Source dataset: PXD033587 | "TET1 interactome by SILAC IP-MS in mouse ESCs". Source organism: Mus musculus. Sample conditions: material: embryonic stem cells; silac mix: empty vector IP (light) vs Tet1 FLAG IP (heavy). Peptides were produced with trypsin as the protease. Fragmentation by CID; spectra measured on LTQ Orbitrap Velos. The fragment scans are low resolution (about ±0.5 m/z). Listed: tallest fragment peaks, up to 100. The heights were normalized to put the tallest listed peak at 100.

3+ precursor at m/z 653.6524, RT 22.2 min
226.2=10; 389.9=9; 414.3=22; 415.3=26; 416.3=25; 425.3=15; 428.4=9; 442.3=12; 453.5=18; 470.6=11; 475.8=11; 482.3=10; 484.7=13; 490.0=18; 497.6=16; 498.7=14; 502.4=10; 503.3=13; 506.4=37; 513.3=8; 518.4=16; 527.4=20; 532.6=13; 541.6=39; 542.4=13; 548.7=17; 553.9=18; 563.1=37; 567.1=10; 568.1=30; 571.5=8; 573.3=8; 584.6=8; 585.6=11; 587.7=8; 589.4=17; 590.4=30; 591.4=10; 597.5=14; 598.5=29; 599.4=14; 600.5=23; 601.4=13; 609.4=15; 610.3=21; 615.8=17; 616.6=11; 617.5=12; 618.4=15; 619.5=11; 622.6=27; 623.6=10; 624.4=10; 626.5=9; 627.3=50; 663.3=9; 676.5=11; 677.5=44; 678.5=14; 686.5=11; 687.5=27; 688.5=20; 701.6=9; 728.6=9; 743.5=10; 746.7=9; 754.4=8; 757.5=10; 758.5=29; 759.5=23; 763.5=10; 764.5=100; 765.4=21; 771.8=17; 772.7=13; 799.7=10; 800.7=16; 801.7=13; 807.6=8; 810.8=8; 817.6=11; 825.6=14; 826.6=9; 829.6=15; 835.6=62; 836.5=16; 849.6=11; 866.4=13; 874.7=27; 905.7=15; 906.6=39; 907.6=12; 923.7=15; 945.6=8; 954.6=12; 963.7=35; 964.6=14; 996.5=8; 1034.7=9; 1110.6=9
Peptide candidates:
1. LPQQSHSAFGAASSSSGFGK[+8.0142], probability 99%
Chemical formula: C78[13C]6H127N23[15N]2O29
Precursor mass error: -1.0 ppm
Share of listed intensity explained: 34%
Bonds covered: 12 of 19
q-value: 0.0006
From protein: ATP-dependent RNA helicase DDX42 (Ddx42, Q810A7)
Residues: 31-50
Organism: Mus musculus
Measured neutral mass: 1957.935 Da
Residues whose order the peaks leave open: P2-S7, G17-F18, G19-K20
Marked peaks: b7^2+ = 389.9 | y4 = 416.3 | b8^2+ = 425.3 | y5 = 503.3 | b10^2+ = 527.4 | b11^2+ = 563.1 | y6 = 590.4 | b12^2+ = 598.5 | y7 = 677.5 | y7 M+1 = 678.5 | y8 = 764.5 | y8 M+1 = 765.4 | y9 = 835.6 | y9 M+1 = 836.5 | b8 = 849.6 | b18^2+ = 874.7 | y10 = 906.6 | y10 M+1 = 907.6 | y19^2+ = 923.7 | y11 = 963.7 | y11 M+1 = 964.6 | b9 = 996.5